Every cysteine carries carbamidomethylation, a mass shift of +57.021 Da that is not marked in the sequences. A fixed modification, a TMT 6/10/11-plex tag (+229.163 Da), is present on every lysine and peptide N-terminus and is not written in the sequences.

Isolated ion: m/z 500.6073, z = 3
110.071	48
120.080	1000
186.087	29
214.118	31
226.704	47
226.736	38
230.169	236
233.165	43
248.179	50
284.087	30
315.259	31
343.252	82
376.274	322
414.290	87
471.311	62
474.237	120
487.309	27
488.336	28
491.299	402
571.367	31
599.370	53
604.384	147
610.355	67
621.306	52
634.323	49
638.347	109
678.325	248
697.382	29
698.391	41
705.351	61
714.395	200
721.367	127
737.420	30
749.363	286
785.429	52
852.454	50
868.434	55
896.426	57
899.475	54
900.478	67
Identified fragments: 376.274 y1; 491.299 y2; 604.384 y3; 474.237 b2; 621.306 b3; 678.325 b4; 749.363 b5; 896.426 b6; 721.367 a5; 868.434 a6; 120.080 immonium F; 230.169 whole tag
Top candidate: EDFGAFIDK (confidence 99%)
Modifications: only the fixed ones | Monoisotopic mass: 1498.8073 Da | Error: -4.8 ppm | Bond coverage: 7 of 8 | Precursor neutral mass: 1498.800 Da | Order not fixed by the main ion series: E1-D2

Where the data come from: In terms of species, the sample is from Arabidopsis thaliana. Conditions of this sample: material: whole seedlings. Peptides were generated by digestion with trypsin. The instrument in this experiment was Q Exactive; ions were fragmented by HCD.